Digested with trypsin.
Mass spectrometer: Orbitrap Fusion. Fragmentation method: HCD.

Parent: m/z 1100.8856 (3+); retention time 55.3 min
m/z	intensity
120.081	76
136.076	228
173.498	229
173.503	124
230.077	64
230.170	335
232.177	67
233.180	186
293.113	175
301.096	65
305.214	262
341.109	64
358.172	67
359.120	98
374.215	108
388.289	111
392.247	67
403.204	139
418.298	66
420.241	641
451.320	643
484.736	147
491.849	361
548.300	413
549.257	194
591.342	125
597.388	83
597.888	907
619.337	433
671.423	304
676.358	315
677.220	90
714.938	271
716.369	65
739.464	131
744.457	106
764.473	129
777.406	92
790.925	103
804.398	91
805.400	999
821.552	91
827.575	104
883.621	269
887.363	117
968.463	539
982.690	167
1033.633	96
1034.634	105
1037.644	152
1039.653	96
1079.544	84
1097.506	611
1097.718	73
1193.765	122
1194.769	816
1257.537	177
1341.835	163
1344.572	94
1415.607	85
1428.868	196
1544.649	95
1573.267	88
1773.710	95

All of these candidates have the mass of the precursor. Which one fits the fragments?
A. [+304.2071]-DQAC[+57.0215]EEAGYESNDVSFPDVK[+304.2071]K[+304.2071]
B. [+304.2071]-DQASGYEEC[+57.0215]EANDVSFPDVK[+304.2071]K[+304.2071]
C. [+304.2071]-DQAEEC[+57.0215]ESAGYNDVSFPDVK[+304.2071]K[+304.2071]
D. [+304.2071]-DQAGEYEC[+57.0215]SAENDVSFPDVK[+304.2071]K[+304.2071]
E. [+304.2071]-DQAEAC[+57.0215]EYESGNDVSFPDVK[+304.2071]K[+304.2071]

[+304.2071]-DQAGEYEC[+57.0215]SAENDVSFPDVK[+304.2071]K[+304.2071], choice D. Matched b and y ions by option: 17 for A, 18 for B, 17 for C, 24 for D and 17 for E.

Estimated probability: 99%
Interpreted peaks: {"y1": 451.32, "y2": 883.62, "y3": 982.69, "y3++": 491.85, "y4": 1097.72, "y5": 1194.77, "y5++": 597.89, "y6": 1341.84, "y6++": 671.42, "y7": 1428.87, "y7++": 714.94, "y8++": 764.47, "b1": 420.24, "b2": 548.30, "b3": 619.34, "b4": 676.36, "b5": 805.40, "b6": 968.46, "b7": 1097.51, "b8": 1257.54, "b9": 1344.57, "b10": 1415.61, "b11": 1544.65, "b13": 1773.71, "a1": 392.25, "a3": 591.34, "a5": 777.41, "ND internal": 230.08, "EY internal": 293.11, "END-H2O internal": 341.11, "END internal": 359.12, "PDVK[+304.2071] internal": 744.46, "F immonium": 120.08, "Y immonium": 136.08, "cleaved tag": 305.21}